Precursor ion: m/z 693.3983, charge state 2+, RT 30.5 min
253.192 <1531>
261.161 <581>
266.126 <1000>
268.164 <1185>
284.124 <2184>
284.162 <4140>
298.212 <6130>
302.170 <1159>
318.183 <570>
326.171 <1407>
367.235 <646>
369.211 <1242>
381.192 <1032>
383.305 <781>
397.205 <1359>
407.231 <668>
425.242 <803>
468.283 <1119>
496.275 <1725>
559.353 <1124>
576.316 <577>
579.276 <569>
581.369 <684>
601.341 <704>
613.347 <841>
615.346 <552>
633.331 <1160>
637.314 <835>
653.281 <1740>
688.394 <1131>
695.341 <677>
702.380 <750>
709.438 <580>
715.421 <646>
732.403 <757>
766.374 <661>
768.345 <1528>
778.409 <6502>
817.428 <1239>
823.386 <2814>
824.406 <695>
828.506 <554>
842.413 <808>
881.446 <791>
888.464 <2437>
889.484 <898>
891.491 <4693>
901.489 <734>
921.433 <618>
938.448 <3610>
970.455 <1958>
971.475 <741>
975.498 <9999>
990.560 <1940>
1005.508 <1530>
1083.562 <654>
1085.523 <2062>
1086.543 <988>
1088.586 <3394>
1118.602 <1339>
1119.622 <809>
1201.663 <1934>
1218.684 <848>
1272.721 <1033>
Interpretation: IALISAEEGLELK (99%)
Elemental formula: C62H108N14O21; Precursor mass error: +0.5 ppm; Intensity explained: 29%; Cleavages seen: 8 of 12; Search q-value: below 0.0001; Protein match: Adventurous gliding motility protein AgmK (agmK, Q1D2V1); Organism: Myxococcus xanthus; Neutral mass: 1384.782 Da; Residues the ladder does not order: G9-K13
Identified fragments: 975.498 (y9) | 298.212 (b3) | 1088.586 (y10) | 888.464 (y8) | 1201.663 (y11) | 817.428 (y7) | 688.394 (y6) | 559.353 (y5) | 1272.721 (y12) | 601.341 (y11²⁺)

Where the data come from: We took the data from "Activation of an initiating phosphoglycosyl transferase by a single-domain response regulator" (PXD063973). The sample was obtained from Myxococcus xanthus DK 1622. Recorded for this sample: strain: DK1622 background; material: cells. Proteins were proteolysed with trypsin. Instrument: Orbitrap Exploris 480; fragmentation: HCD.